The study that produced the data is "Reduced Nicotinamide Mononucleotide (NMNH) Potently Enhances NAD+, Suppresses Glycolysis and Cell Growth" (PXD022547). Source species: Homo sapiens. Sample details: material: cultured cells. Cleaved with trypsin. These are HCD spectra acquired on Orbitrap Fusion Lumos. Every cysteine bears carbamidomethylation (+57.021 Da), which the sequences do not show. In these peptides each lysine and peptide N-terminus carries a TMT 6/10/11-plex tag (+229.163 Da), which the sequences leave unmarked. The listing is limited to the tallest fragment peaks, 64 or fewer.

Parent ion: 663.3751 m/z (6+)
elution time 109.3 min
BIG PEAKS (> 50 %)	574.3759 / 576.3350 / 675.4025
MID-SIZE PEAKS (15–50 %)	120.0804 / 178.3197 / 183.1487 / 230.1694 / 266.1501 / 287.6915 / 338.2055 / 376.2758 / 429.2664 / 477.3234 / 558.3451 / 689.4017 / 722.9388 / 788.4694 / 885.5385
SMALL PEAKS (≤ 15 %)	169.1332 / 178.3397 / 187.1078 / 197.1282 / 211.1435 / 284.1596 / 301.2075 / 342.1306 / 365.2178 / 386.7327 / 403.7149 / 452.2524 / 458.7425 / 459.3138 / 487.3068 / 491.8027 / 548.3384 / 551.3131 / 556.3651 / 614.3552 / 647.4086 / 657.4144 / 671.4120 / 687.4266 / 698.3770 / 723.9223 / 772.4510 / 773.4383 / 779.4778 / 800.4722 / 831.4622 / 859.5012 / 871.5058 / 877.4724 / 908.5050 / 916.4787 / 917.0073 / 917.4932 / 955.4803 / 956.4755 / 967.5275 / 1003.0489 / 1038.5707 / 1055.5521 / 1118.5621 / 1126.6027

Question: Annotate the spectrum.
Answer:
m/z 120.0804: immonium F
m/z 169.1332: int VP-CO
m/z 183.1487: int PL-CO
m/z 187.1078: int VS
m/z 197.1282: int VP
m/z 211.1435: int PL
m/z 230.1694: cleaved tag
m/z 266.1501: int PVS-H2O
m/z 284.1596: int PVS
m/z 287.6915: y3²⁺
m/z 301.2075: b1
m/z 376.2758: y1
m/z 429.2664: b2
m/z 459.3138: y2-H2O
m/z 477.3234: y2
m/z 487.3068: int KE
m/z 548.3384: a3
m/z 556.3651: y3-H2O
m/z 558.3451: int AKE
m/z 574.3759: y3
m/z 576.3350: b3
m/z 647.4086: a4
m/z 657.4144: int AKEV
m/z 675.4025: b4
m/z 687.4266: y8²⁺
m/z 689.4017: y4
m/z 722.9388: y9²⁺
m/z 772.4510: b5
m/z 779.4778: y10²⁺
m/z 788.4694: y5
m/z 859.5012: y11²⁺
m/z 885.5385: b6
m/z 908.5050: y12-NH3²⁺
m/z 917.0073: y12²⁺
m/z 967.5275: y13²⁺
m/z 1003.0489: y14²⁺
m/z 1038.5707: y15²⁺

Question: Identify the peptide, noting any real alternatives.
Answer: AQFVPLPVSVSVEFAVAATDCIAKEVVDPTK [0.99]

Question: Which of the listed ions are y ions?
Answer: y1, y2, y3, y4, y5, y8, y9, y10, y11, y12, y13, y14 and y15.

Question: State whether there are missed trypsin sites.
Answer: Missed after K24; count 1.

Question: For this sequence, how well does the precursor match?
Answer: Using the theoretical m/z of 663.3747, one obtains an error of +0.6 ppm.